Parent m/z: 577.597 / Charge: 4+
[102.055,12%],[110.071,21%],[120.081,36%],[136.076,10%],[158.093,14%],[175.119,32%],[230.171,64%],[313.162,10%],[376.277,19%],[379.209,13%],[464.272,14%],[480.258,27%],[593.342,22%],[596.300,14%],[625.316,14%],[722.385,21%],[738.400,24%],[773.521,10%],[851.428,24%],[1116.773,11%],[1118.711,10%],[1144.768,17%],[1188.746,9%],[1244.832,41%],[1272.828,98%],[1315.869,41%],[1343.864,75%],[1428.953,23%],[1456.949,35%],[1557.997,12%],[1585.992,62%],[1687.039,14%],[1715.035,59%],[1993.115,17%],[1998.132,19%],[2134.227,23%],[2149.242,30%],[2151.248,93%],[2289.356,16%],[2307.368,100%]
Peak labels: 175.119 = y1 +R | 379.209 = y3 +GF | 480.258 = y4 +T | 593.342 = y5 +L | 722.385 = y6 +E | 851.428 = y7 +E | 1144.768 = b4 | 1272.828 = b5 +Q | 1343.864 = b6 +A | 1456.949 = b7 +L | 1585.992 = b8 +E | 1715.035 = b9 +E | 158.093 = y1-NH3 | 1116.773 = a4 | 1244.832 = a5 | 1315.869 = a6 | 1428.953 = a7 | 1557.997 = a8 | 1687.039 = a9 | 2307.368 = p | 102.055 = imm(E) | 120.081 = imm(F) | 230.171 = whole tag
Top hit: (+229.16)-K(+229.16)EK(+229.16)AQALEELTGFR
Match confidence: near certain
Formula: C95[13C]12H178N23[15N]3O29
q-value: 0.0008
From protein: Proliferation marker protein Ki-67 (MKI67, P46013)
Position in protein: 1823-1836
Measured neutral mass: 2306.359 Da
Order not fixed by the main ion series: K1-A4, G12-F13

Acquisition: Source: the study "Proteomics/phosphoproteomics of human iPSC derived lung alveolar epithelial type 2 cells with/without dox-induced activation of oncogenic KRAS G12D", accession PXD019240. Sampled organism(s): Homo sapiens. Sample details: strain: iPSC line with NKX2-1 GFP and SFTPC tdTomato reporters; material: iPSC-derived alveolar epithelial type 2 cells; genotype: doxycycline-inducible KRAS G12D in AAVS1; extract: whole proteome; tmt mix: doxycycline vs vehicle. The peptides result from digestion with trypsin. Instrument used: Q Exactive HF-X. Fragments with a clear isotope pattern were recalculated as singly charged ions.